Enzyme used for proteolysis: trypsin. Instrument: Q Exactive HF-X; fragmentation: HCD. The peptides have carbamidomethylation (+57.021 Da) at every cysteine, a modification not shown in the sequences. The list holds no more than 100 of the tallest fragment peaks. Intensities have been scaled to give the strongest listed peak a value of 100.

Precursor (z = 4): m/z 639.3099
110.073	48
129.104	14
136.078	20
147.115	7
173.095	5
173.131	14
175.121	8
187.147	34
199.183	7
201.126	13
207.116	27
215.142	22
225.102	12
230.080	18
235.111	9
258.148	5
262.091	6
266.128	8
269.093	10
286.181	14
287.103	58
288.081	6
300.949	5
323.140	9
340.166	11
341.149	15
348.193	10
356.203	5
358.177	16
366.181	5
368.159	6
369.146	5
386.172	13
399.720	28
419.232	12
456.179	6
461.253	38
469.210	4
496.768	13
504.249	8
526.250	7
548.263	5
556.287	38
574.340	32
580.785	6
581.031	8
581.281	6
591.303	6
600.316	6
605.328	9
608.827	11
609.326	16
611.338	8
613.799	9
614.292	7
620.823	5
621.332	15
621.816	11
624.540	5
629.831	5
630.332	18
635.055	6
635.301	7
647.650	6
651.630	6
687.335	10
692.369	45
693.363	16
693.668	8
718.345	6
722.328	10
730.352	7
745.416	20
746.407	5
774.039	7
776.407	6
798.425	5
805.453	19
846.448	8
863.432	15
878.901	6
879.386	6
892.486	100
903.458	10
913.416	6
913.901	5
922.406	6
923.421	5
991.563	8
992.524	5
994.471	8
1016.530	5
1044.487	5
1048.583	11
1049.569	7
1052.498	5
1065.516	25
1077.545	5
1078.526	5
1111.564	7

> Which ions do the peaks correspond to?
175.121 y1; 461.253 y4; 574.340 y5; 356.203 y6++; 798.425 y7; 399.720 y7++; 1111.564 y10; 556.287 y10++; 613.799 y11++; 687.335 y12++; 504.249 y13+++; 647.650 y17+++; 774.039 y20+++; 580.785 y20++++; 235.111 b2; 1044.487 b9; 722.328 b12++; 878.901 b15++; 922.406 b16++; 913.901 b16-NH3++; 207.116 a2; 635.055 parent-NH3++++; 368.159 internal-TEH; 110.073 H immonium; 136.078 Y immonium; 581.031 y20++++ M+1; 581.281 y20++++ M+2; 635.301 parent-NH3++++ M+1

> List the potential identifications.
- AYNQHSLTEHFDPTDSHLGTQR - 0.99